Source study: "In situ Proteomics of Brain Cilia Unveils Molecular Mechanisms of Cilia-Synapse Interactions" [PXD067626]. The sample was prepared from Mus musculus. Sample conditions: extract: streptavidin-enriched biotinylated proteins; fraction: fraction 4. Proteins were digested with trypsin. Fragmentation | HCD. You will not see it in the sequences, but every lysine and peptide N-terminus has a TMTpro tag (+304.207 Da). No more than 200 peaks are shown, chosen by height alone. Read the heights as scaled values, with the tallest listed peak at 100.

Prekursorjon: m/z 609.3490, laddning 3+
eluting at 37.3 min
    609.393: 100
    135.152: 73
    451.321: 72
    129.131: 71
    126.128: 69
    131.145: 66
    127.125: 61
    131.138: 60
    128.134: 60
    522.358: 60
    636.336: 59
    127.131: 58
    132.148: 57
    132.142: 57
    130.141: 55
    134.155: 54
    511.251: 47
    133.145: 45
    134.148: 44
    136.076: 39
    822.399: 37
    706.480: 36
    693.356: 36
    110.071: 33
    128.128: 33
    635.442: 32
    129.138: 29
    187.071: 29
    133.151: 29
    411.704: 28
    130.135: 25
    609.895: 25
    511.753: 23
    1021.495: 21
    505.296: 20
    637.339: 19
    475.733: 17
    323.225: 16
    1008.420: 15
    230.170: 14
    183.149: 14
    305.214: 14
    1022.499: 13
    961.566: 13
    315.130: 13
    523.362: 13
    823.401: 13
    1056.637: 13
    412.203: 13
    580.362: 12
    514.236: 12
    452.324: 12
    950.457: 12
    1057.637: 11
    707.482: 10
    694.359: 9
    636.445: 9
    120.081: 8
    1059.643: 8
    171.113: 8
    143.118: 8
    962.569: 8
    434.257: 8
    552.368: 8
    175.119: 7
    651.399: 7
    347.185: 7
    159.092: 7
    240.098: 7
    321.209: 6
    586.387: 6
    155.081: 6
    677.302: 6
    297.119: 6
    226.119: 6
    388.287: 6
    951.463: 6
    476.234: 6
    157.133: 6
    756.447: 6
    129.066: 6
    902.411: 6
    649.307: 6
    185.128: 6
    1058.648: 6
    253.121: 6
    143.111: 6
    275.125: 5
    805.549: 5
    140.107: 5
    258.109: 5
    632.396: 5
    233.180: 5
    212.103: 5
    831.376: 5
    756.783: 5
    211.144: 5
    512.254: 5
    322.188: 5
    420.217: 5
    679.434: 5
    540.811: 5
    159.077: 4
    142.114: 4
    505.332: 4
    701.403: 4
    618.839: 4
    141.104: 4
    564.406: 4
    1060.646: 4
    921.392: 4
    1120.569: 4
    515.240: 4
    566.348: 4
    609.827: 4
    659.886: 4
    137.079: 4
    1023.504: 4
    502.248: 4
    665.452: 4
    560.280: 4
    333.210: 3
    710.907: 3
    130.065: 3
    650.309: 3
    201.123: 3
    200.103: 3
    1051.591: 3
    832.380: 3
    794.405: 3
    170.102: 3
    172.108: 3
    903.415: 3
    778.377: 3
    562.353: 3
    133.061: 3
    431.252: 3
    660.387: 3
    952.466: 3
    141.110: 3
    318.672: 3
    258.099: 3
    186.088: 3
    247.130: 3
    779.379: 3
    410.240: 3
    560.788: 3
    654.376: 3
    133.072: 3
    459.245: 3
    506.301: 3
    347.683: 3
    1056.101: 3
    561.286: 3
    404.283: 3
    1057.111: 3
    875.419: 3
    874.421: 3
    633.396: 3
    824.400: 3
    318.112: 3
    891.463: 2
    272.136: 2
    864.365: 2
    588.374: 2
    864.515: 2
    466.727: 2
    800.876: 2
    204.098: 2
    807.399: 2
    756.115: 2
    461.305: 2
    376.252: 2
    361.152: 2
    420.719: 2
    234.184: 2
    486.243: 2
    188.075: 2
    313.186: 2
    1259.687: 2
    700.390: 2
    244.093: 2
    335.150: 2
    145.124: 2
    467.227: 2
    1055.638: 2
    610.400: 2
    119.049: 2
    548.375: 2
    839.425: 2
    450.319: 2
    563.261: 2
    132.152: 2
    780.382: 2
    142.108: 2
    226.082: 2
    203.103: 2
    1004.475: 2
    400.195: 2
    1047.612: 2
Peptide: Q(deam)AMGEQAVALAK
Posterior probability: 0.99
Next best: nothing close
Formula: C67[13C]14H138N16[15N]4O24S | Calculated mass: 1825.0265 Da | Mass error: -0.7 ppm | Matched intensity: 61% | Bond coverage: 11 of 11 | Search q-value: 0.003 | Source protein: Propionyl-CoA carboxylase alpha chain, mitochondrial (Pcca, Q91ZA3) | Location: 310-321 | Taxon: Mus musculus
Fragment assignments:
| m/z | ion |
|---|---|
| 126.128 | reporter |
| 127.125 | reporter |
| 127.131 | reporter |
| 128.128 | reporter |
| 128.134 | reporter |
| 129.131 | reporter |
| 129.138 | reporter |
| 130.135 | reporter |
| 130.141 | reporter |
| 131.138 | reporter |
| 131.145 | reporter |
| 132.142 | reporter |
| 132.148 | reporter |
| 132.152 | reporter |
| 133.145 | reporter |
| 133.151 | reporter |
| 134.148 | reporter |
| 134.155 | reporter |
| 135.152 | reporter |
| 297.119 | int. GEQ-H2O |
| 305.214 | cleaved tag |
| 315.130 | int. GEQ |
| 318.112 | int. MGE |
| 434.257 | b1 |
| 451.321 | y1 |
| 452.324 | y1 13C |
| 505.296 | b2 |
| 505.332 | y2-NH3 |
| 506.301 | b2 13C |
| 522.358 | y2 |
| 523.362 | y2 13C |
| 635.442 | y3 |
| 636.336 | b3 |
| 636.445 | y3 13C |
| 637.339 | b3 13C |
| 693.356 | b4 |
| 694.359 | b4 13C |
| 706.480 | y4 |
| 707.482 | y4 13C |
| 794.405 | a5 |
| 805.549 | y5 |
| 822.399 | b5 |
| 823.401 | b5 13C |
| 824.400 | b5 13C2 |
| 950.457 | b6 |
| 951.463 | b6 13C |
| 952.466 | b6 13C2 |
| 1004.475 | b7-NH3 |
| 1021.495 | b7 |
| 1022.499 | b7 13C |
| 1023.504 | b7 13C2 |
| 1120.569 | b8 |